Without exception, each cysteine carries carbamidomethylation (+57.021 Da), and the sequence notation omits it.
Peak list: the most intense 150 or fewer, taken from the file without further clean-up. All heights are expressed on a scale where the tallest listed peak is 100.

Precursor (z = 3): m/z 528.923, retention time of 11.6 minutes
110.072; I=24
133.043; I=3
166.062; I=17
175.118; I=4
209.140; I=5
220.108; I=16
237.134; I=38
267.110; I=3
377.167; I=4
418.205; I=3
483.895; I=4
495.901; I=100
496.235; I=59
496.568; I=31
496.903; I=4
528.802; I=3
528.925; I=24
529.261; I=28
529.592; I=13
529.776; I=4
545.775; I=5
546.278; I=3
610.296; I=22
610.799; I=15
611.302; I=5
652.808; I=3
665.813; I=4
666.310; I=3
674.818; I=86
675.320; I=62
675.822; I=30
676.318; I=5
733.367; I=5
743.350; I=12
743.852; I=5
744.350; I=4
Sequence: VHEENSRPTTVCR
Match confidence: 99%
Modifications: only the fixed ones
Bonds covered: 6 of 12
Protein: BHLH domain-containing protein (NEZAVI_LOCUS11678, A0A9P0HJD3)
Position in protein: 144-156
Taxon: Nezara viridula
Measured neutral mass: 1583.747 Da
Order taken from the database: N5-R7, P8-C12
Fragment annotation:
ion	m/z
y_1	175.118
y_6	733.367
y_9^2	545.775
y_10^2	610.296
y_11^2	674.818
y_12^2	743.350
y_12^3	495.901
b_2	237.134
y_11-18^2	665.813
a_2	209.140
p^3	528.925
HE internal	267.110
imm. H	110.072
imm. C(cam)	133.043
y_12^3+i	496.235
y_12^3+2i	496.568
y_12^3+3i	496.903
p^3+i	529.261
p^3+2i	529.592
y_9^2+i	546.278
y_10^2+i	610.799
y_10^2+2i	611.302
y_11-18^2+i	666.310
y_11^2+i	675.320
y_11^2+2i	675.822
y_11^2+3i	676.318
y_12^2+i	743.852
y_12^2+2i	744.350

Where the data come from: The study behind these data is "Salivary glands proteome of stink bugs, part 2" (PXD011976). Source species: Nezara viridula. Experimental condition: material: salivary glands; sex and stage: mature female; extract: soluble protein extract, trypsin digest. Enzymatic digestion was performed using trypsin. What were the spectra measured on? Q Exactive Plus.